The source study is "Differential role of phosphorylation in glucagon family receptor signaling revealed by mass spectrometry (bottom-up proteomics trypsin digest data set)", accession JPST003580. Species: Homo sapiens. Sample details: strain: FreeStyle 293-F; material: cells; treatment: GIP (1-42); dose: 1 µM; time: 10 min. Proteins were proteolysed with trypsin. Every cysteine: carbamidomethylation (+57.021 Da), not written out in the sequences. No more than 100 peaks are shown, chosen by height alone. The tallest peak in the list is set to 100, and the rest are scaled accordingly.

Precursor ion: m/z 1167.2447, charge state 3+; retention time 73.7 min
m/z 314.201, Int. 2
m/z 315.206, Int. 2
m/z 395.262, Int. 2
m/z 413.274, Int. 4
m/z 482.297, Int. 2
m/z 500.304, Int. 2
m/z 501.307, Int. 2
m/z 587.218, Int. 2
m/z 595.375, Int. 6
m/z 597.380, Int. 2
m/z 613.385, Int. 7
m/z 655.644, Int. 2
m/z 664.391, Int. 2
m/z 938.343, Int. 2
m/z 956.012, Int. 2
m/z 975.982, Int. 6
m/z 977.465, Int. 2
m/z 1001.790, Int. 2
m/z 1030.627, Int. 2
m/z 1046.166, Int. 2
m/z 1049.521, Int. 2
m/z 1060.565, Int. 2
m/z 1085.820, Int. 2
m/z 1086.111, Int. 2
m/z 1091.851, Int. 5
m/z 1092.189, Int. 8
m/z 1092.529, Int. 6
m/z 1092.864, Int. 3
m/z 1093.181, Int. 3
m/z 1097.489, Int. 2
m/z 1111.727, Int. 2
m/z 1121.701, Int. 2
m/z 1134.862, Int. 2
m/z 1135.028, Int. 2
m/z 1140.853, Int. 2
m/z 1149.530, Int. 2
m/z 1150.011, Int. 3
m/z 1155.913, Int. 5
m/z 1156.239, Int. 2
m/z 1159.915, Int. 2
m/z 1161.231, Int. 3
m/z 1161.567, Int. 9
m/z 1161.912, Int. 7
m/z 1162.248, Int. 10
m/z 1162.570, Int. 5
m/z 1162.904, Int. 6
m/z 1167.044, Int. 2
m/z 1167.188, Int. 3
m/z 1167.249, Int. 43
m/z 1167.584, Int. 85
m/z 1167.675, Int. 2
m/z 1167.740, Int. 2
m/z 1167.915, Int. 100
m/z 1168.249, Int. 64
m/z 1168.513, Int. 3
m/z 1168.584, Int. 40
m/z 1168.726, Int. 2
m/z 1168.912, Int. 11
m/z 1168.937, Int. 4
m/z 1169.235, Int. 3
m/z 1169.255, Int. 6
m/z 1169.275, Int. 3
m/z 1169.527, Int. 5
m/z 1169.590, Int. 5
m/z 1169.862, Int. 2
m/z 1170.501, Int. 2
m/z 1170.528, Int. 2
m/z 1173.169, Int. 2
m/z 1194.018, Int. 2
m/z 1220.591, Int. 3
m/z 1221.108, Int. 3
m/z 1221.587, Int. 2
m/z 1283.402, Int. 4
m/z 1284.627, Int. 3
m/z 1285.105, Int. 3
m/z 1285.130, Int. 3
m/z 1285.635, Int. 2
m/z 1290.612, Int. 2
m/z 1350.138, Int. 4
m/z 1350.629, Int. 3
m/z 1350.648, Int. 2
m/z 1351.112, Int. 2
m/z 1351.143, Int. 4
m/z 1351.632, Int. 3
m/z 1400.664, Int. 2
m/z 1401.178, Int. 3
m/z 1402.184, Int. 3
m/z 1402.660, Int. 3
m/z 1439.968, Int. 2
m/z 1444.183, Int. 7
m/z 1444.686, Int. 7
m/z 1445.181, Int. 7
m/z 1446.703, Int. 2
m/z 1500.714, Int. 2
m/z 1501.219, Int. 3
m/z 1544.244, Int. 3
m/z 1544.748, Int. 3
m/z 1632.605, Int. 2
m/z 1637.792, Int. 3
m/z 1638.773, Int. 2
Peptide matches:
  ILSVSLSTMQDDIFILHEQEYDSLLESVFK | 0.90
Explained intensity: 61%
Protein: Unconventional myosin-Ie (MYO1E, Q12965)
Position in protein: 821-850
Observed mass: 3498.712 Da
Order taken from the database: I1-S3, I13-K30
Peak assignments: b3 at 314.201 | b4-H2O at 395.262 | b4 at 413.274 | b5-H2O at 482.297 | b5 at 500.304 | b6-H2O at 595.375 | b6 at 613.385 | b10 at 1060.565 | precursor-H2O³⁺ at 1161.231 | precursor-NH3³⁺ at 1161.567 | precursor³⁺ at 1167.249 | precursor³⁺ iso1 at 1167.584 | precursor³⁺ iso2 at 1167.915 | precursor³⁺ iso3 at 1168.249 | y20²⁺ at 1220.591 | y21²⁺ at 1284.627 | y21²⁺ iso1 at 1285.130 | y21²⁺ iso2 at 1285.635 | b12 at 1290.612 | y22²⁺ at 1350.138 | y22²⁺ iso1 at 1350.629 | y22²⁺ iso1 at 1350.648 | y22²⁺ iso2 at 1351.143 | y23²⁺ at 1400.664 | y23²⁺ iso1 at 1401.178 | y24²⁺ at 1444.183 | y24²⁺ iso1 at 1444.686 | y24²⁺ iso2 at 1445.181 | y25²⁺ at 1500.714 | y25²⁺ iso1 at 1501.219 | y26²⁺ at 1544.244 | y26²⁺ iso1 at 1544.748